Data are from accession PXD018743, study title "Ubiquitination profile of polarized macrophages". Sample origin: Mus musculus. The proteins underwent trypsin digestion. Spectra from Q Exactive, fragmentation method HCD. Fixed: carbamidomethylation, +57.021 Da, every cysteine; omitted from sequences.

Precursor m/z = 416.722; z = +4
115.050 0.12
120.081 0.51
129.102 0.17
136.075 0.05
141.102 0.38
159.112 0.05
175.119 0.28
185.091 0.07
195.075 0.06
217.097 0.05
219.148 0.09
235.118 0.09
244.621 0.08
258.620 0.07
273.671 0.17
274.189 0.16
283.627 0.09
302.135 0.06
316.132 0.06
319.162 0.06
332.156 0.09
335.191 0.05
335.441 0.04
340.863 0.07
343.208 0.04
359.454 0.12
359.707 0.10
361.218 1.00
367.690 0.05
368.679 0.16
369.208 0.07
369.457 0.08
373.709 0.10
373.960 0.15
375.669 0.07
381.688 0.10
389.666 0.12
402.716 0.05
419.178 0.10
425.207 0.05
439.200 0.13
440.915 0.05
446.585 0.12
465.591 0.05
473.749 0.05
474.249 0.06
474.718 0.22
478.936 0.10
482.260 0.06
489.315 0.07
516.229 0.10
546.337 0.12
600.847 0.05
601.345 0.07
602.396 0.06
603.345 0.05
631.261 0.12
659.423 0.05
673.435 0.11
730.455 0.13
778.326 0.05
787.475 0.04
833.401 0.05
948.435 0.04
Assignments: 175.119 = y1 | 274.189 = y2 | 361.218 = y3 | 787.475 = y6 | 631.261 = b6 | 316.132 = b6++ | 778.326 = b7 | 389.666 = b7++ | 439.200 = b8++ | 948.435 = b9 | 474.718 = b9++ | 343.208 = y3-H2O | 195.075 = b2-H2O | 185.091 = a2 | 235.118 = int PH | 419.178 = int HSGH | 516.229 = int PHSGH | 120.081 = imm. F
Assignment: DPHSGHFVALK[GG]SVR
Probability correct: 99%
Mods: a diglycine remnant of ubiquitin on K11 | Elemental formula: C73H114N24O21 | Intensity explained: 44% | Cleavages seen: 7 of 13 | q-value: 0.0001 | Protein: Cyclin-dependent kinase 4 (Cdk4, P30285) | Protein's organism: Mus musculus | Precursor neutral mass: 1662.859 Da